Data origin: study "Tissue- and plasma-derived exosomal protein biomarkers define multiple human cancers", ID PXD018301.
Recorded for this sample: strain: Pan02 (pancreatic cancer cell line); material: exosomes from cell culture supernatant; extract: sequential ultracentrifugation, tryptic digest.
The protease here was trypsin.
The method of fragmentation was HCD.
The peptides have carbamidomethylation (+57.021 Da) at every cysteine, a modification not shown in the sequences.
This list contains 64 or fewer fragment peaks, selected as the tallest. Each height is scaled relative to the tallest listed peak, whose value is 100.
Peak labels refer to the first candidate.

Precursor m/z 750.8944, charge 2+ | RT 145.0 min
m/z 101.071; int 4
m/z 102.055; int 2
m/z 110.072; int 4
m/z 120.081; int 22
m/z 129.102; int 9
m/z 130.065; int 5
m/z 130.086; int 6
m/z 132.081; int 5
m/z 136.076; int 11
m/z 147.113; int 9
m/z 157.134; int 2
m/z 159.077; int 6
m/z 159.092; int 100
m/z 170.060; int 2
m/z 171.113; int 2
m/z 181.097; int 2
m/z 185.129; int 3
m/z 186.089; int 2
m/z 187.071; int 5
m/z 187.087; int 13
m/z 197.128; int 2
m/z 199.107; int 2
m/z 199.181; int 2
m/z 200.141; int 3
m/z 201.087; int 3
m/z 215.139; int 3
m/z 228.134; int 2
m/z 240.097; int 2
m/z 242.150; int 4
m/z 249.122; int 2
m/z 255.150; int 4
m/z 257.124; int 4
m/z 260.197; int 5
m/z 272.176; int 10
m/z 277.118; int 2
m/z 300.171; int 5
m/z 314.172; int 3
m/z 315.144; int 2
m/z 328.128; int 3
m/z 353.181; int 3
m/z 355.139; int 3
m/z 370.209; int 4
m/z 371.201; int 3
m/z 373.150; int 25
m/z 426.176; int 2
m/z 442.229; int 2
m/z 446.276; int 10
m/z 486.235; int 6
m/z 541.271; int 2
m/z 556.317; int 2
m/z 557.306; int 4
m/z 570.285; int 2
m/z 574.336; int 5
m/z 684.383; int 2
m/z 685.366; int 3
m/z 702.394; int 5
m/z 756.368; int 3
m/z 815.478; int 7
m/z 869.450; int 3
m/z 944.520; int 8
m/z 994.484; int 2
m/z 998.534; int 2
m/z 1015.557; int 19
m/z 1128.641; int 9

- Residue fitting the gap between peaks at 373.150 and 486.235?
  They sit 113.085 apart, and that matches leucine or isoleucine (L/I) (residue mass 113.084).

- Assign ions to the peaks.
  y1 = 147.113 | y2 = 260.197 | y3 = 446.276 | y4 = 574.336 | y5 = 702.394 | y6 = 815.478 | y7 = 944.520 | y8 = 1015.557 | y9 = 1128.641 | b2 = 187.071 | b3 = 373.150 | b4 = 486.235 | y1-H2O = 129.102 | y1-NH3 = 130.086 | y4-NH3 = 557.306 | y5-NH3 = 685.366 | y8-NH3 = 998.534 | y11-H2O 2+ = 684.383 | b3-H2O = 355.139 | a2 = 159.077 | internal LA-CO = 157.134 | internal LA = 185.129 | internal AE = 201.087 | internal LQ = 242.150 | internal QQ = 257.124 | internal WL-CO = 272.176 | internal WL = 300.171 | internal LAE = 314.172 | internal QW = 315.144 | internal LQQ = 370.209 | internal AELQ = 442.229 | imm. Q = 101.071 | imm. E = 102.055 | imm. W = 159.092

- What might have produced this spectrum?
  DAWLAELQQWLK 0.99

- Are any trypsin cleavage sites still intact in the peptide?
  No.

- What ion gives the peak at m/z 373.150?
  m/z 373.150 is assigned as b3, that is, the first 3 residues (DAW), charge 1+.

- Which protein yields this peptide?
  Monocyte differentiation antigen CD14 (Cd14, P10810, Mus musculus), residues 154 to 165.

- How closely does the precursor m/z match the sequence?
  The theoretical value, m/z 750.8959, yields a relative error of -2.0 ppm.